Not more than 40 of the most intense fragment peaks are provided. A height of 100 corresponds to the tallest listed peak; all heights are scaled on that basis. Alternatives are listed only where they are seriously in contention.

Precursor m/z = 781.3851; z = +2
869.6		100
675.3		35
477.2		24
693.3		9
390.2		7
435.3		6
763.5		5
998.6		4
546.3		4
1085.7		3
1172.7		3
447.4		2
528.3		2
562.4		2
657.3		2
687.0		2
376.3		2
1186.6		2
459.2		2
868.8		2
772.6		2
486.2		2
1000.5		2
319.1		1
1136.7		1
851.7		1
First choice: (+42.01)-M(+15.99)EASSEPPLDAK(+229.16)
Confidence: 99%
Calculated monoisotopic mass: 1560.7544 Da | Intensity explained: 94% | Backbone bonds with an ion: 11 of 11 | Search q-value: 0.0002 | Protein match: COMM domain-containing protein 6 (COMMD6, Q7Z4G1) | Position in protein: 1-12 | Species: Homo sapiens | Neutral mass: 1560.756 Da | Order not shown by the fragments: none
Ion assignments: 376.3 y1 | 447.4 y2 | 562.4 y3 | 675.3 y4 | 772.6 y5 | 869.6 y6 | 435.3 y6++ | 998.6 y7 | 1085.7 y8 | 1172.7 y9 | 687.0 y11++ | 319.1 b2 | 390.2 b3 | 477.2 b4 | 693.3 b6 | 1000.5 b9 | 1186.6 b11 | 851.7 y6-H2O | 459.2 b4-H2O | 546.3 b5-H2O

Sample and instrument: The sample under study is from Homo sapiens. Sample details: run type: fraction series; strain: Jurkat; material: cells; health: T-cell acute lymphoblastic leukemia cell line; time: 4 hours; tmt channels: vehicle (DMSO) x3, ALV1 1 µM, ALV2 1 µM; fraction: 23. Cleaved with trypsin. The peptide ions were fragmented by CID; the mass spectrometer was Orbitrap Fusion Lumos. Fragment masses are of low resolution, good to about 0.5 m/z.